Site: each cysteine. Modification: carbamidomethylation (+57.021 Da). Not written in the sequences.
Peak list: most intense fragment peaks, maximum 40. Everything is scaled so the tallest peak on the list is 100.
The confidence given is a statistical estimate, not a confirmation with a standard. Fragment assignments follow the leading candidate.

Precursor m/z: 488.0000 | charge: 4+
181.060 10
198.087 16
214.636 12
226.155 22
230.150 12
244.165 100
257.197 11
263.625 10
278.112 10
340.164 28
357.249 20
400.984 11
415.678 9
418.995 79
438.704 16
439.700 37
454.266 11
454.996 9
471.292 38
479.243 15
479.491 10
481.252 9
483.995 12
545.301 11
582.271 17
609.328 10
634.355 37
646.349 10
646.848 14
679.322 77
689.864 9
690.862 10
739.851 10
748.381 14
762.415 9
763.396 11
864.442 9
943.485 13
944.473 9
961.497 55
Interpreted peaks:
244.165,y2 +PK
357.249,y3 +L
471.292,y4 +N
634.355,y5 +Y
763.396,y6 +E
864.442,y7 +T
961.497,y8 +P
481.252,y8^2+
545.301,y9^2+ +K
646.349,y11^2+ +TT
689.864,y12^2+ +S
257.197,b2 +KK
739.851,b12^2+
226.155,y2-H2O
454.266,y4-NH3
943.485,y8-H2O
944.473,y8-NH3
762.415,b7-H3PO4
609.328,b11-H3PO4^2+
690.862,b12-H3PO4^2+
230.150,TK internal
278.112,YN internal
646.848,y11^2+ isotope
Proposed peptide: KKS(ph)FSTTKPTEYNLPK
P(correct): 75%
Other candidates: KKSFS(ph)TTKPTEYNLPK - 20%
Positional isomers that this scan does not fully resolve.
Neutral mass: 1947.971 Da

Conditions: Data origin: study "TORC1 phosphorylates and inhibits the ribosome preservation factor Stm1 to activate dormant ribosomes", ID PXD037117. The study's record names Saccharomyces cerevisiae and Homo sapiens. The sample: extract: phosphopeptides (Fe(III)-IMAC enrichment). Spectrometer: Orbitrap Fusion Lumos.